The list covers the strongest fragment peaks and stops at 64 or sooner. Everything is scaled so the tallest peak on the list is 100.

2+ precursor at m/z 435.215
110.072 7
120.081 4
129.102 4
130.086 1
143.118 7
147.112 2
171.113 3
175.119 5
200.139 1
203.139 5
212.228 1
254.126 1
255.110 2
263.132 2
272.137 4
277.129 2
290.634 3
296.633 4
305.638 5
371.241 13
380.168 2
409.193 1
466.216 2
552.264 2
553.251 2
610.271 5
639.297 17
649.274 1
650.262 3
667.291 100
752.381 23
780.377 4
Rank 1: DRHGSGGIA
Chance of being right: 0.99
Mods: none
Chemical formula: C34H56N14O13
Monoisotopic mass: 868.4151 Da
Cleavages seen: 7 of 8
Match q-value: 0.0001
Neutral mass: 868.415 Da
What each peak is:
110.072 7 imm. H
120.081 4 ?
129.102 4 ?
130.086 1 ?
143.118 7 internal GI-CO
147.112 2 ?
171.113 3 internal GI
175.119 5 ?
200.139 1 ?
203.139 5 y2
212.228 1 ?
254.126 1 b2-H2O
255.110 2 b2-NH3
263.132 2 ?
272.137 4 b2
277.129 2 b5++
290.634 3 ?
296.633 4 b6-H2O++
305.638 5 b6++
371.241 13 ?
380.168 2 ?
409.193 1 b3
466.216 2 b4
552.264 2 ?
553.251 2 b5
610.271 5 b6
639.297 17 a7
649.274 1 b7-H2O
650.262 3 b7-NH3
667.291 100 b7
752.381 23 a8
780.377 4 b8

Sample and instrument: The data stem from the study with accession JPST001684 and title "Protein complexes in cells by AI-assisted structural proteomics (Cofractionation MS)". This sample is of Bacillus subtilis subsp. subtilis str. 168 origin. The sample: strain: 168. enzyme=trypsin. Instrument for these spectra: Q Exactive.